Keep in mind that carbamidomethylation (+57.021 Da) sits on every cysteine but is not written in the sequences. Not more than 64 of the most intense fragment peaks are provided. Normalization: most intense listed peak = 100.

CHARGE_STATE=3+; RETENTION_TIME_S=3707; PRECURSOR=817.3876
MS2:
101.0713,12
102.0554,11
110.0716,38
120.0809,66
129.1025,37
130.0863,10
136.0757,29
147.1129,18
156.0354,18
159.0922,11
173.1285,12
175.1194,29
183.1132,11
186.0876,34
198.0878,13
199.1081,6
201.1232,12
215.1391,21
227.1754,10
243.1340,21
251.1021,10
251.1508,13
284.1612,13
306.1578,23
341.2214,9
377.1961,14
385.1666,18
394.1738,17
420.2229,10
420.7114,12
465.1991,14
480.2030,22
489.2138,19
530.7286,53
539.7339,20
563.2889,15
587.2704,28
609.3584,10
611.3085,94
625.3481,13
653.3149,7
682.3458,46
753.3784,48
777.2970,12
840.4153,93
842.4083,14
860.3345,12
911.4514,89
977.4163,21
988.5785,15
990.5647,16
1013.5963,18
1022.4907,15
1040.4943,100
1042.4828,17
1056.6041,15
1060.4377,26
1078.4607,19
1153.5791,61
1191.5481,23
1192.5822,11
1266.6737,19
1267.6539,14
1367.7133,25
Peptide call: (+42.01)-M(+15.99)TGGGFGGCTVTLLEASAAPHAMR
Confidence in the match: very likely, 90%
Molecular formula: C102H164N30O34S3
Error: +9.0 ppm
Matched intensity: 55%
Organism: Homo sapiens
Observed mass: 2449.141 Da
Order taken from the database: M1-V11, P20-H21
Marked peaks: 1040.4943 -> y10, 611.3085 -> y5, 840.4153 -> y8, 911.4514 -> y9, 120.0809 -> imm(F), 1153.5791 -> y11, 753.3784 -> y7, 682.3458 -> y6, 110.0716 -> imm(H), 175.1194 -> y1, 1367.7133 -> y13, 306.1578 -> y2, 215.1391 -> int(TL), 243.1340 -> int(LE), 1266.6737 -> y12, 1022.4907 -> y10-H2O, 377.1961 -> y3, 173.1285 -> int(TV-CO), 420.7114 -> y8 2+, 201.1232 -> int(TV), 102.0554 -> imm(E), 183.1132 -> int(TV-H2O), 227.1754 -> int(LL)

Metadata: The sample is from Homo sapiens. Conditions of this sample: material: liver tissue; method: LC-MS/MS, Q Exactive HF. enzyme=trypsin. Which fragmentation method? HCD.